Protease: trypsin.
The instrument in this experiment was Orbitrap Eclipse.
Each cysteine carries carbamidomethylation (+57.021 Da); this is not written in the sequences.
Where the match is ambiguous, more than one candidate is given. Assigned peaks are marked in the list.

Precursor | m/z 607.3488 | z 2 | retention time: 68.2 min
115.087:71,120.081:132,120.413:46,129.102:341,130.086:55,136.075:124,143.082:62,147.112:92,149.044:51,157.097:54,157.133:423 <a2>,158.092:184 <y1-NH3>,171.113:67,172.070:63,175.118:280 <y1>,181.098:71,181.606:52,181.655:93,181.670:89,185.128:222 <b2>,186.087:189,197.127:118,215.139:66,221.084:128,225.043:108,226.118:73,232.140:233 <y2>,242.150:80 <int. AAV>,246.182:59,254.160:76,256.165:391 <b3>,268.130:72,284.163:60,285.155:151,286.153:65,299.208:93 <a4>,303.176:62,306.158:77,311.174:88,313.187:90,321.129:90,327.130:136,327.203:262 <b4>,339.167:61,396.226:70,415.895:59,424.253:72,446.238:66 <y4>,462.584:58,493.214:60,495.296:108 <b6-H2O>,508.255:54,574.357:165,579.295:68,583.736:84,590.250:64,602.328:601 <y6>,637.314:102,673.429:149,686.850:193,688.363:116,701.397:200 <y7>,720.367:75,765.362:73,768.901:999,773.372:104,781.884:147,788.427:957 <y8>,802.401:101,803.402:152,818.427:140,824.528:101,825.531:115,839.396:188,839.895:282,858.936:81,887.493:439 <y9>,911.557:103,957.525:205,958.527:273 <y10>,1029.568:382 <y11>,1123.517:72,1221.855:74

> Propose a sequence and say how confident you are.
AIAAVSVGVVDGR
Assignment confidence: 0.99

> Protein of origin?
Ribonuclease PH (rph, P9WGZ7), residues 161 to 173.

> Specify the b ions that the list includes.
b2, b3 and b4.

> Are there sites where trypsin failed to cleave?
The peptide contains none.